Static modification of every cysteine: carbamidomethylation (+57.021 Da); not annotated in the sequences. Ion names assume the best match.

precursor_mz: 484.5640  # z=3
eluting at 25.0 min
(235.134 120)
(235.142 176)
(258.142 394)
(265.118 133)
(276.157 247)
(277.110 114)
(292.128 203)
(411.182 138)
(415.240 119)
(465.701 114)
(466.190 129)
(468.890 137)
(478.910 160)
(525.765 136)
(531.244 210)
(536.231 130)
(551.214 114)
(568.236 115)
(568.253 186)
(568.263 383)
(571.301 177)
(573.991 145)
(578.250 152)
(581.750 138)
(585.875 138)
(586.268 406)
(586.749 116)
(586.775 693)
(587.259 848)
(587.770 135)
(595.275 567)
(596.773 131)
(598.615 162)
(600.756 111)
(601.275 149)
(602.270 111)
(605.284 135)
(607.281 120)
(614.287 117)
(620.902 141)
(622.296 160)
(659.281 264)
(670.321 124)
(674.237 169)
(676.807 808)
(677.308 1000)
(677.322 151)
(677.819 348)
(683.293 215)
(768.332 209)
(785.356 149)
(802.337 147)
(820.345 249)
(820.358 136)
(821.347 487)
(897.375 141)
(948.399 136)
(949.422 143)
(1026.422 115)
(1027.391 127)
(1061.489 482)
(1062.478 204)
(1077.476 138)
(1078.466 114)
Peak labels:
* 235.142 = a2
* 258.142 = y2-H2O
* 276.157 = y2
* 465.701 = y7-H2O 2+
* 466.190 = y7-NH3 2+
* 531.244 = y8 2+
* 568.263 = y4
* 586.268 = y9-H2O 2+
* 586.775 = y9-NH3 2+
* 595.275 = y9 2+
* 676.807 = y10 2+
* 677.308 = y10 2+ isotope
* 683.293 = y5
* 802.337 = y6-H2O
* 820.345 = y6
* 948.399 = y7
* 1061.489 = y8
Call: VYQLQHDYEEK
Confidence: 0.99
Mods: none; Monoisotopic mass: 1450.6729 Da; Share of listed intensity explained: 44%; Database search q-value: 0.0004; From protein: HTH arsR-type domain-containing protein (NEF87_003809, A0ABY6HYA0); Residues: 77-87; Organism: Candidatus Lokiarchaeum; Neutral mass: 1450.670 Da; Residues whose order the peaks leave open: Y8-E9, E10-K11

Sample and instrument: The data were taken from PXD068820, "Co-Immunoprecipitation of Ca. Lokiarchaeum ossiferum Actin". The sample material stems from Candidatus Lokiarchaeum ossiferum. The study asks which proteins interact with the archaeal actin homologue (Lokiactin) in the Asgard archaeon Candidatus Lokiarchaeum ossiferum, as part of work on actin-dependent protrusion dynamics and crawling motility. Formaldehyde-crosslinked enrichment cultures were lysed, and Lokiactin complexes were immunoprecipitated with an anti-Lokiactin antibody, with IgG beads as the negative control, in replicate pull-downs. Sample conditions: material: formaldehyde-crosslinked cell lysate; treatment: anti-Lokiactin antibody pull-down; extract: immunoprecipitation, on-bead digest. Protein digestion was performed with trypsin. What were the spectra measured on? timsTOF HT.